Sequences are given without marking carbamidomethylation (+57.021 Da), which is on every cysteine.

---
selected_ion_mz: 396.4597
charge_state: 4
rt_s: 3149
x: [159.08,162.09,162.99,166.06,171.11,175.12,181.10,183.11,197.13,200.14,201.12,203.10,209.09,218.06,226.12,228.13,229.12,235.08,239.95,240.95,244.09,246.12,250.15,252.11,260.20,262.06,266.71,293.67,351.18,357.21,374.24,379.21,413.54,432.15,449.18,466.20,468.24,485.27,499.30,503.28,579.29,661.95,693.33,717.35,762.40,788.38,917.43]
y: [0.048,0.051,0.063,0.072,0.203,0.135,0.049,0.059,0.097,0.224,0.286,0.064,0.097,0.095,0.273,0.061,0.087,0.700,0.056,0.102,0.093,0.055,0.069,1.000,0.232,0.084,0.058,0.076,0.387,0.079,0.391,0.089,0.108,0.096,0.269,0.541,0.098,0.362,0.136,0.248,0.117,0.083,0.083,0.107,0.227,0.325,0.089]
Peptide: NHVDINKSATENLK (99%)
Modifications: none
Elemental formula: C66H111N21O24
Mass error: -0.9 ppm
Bonds covered: 9 of 13
Measured neutral mass: 1581.810 Da
Order not fixed by the main ion series: N1-H2, S8-T10, L13-K14
Peak annotations:
159.08 int SA
200.14 int IN-CO
201.12 int DI-CO
228.13 int IN
229.12 int DI
235.08 b2-NH3
244.09 int EN
252.11 b2
260.20 y2
351.18 b3
357.21 y3-NH3
374.24 y3
449.18 b4-NH3
466.20 b4
485.27 y4-H2O
503.28 y4
579.29 b5
693.33 b6
762.40 y7

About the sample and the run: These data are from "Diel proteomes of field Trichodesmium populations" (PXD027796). Recorded for this sample: organism: Trichodesmium; material: colonies of mixed morphology; setting: open ocean surface, subtropical Atlantic; extract: SDS protein extract, tryptic digest. Digestion enzyme: trypsin. Acquisition was done on Q Exactive HF.